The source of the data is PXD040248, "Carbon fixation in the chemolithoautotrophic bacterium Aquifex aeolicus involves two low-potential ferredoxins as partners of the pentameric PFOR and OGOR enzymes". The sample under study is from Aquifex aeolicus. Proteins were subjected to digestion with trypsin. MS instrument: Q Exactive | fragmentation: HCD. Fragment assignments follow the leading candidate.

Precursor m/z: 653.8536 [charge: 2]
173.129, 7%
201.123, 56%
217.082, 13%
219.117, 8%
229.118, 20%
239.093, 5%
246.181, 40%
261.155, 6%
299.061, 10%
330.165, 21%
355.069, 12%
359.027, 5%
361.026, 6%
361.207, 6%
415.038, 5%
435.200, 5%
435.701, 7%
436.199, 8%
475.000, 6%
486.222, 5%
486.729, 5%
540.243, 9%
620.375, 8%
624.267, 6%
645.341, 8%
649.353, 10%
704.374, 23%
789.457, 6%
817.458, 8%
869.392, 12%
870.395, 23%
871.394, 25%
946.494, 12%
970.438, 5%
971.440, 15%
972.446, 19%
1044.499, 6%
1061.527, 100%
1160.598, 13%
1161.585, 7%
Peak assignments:
b9+ 1061.527
y2+ 246.181
b6+ 704.374
b10+ 1160.598
b8+ 946.494
prec-NH3++ 645.341
b7+ 817.458
y3+ 361.207
b9-NH3+ 1044.499
a7+ 789.457
Possible sequences:
* REVVGYIEDVK (very strong)
Chemical formula: C58H95N15O19 | Theoretical neutral mass: 1305.6929 Da | Error: -0.2 ppm | Intensity explained: 39% | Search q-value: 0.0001 | Source protein: Ribosome maturation factor RimP (rimP, O66619) | Organism: Aquifex aeolicus | Order not fixed by the main ion series: R1-Y6